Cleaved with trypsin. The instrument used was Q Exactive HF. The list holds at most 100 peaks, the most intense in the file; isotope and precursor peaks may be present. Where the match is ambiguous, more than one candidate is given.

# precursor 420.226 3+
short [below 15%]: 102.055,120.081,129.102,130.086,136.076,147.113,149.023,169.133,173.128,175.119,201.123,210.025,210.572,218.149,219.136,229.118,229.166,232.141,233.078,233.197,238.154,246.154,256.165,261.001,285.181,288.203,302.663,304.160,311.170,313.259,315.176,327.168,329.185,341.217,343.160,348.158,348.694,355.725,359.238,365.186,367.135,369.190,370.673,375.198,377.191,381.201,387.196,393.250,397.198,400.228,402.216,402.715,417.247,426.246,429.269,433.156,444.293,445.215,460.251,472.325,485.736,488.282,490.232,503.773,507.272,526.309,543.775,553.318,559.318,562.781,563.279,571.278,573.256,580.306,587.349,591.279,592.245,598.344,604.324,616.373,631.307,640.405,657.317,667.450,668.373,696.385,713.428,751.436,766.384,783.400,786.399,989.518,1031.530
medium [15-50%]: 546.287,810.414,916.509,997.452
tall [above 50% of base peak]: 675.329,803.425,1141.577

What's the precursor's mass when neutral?
Evaluating 3 × (m/z − 1.00728) gives 1257.656 Da.

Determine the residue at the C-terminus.
Arginine, i.e. R.

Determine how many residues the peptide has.
It contains 10 residues.

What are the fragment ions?
175.119: y1, 304.160: y2, 417.247: y3, 546.287: y4, 675.329: y5, 803.425: y6, 402.216: y6^2, 916.509: y7, 1031.530: y8, 580.306: y9^2, 343.160: b3, 657.317: y5-H2O, 786.399: y6-NH3, 1141.577: y9-H2O, 201.123: internal DL-CO, 229.118: internal DL, 102.055: imm E, 402.715: y6^2 iso1

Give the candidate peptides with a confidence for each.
{"VQDLKEEIER": 0.99}
Further peaks fit a co-eluting peptide: IRQQAADLIAR, charge 3, m/z 418.91; its peaks: 246.154: y2, 359.238: y3, 472.325: y4, 526.309: b4, 587.349: y5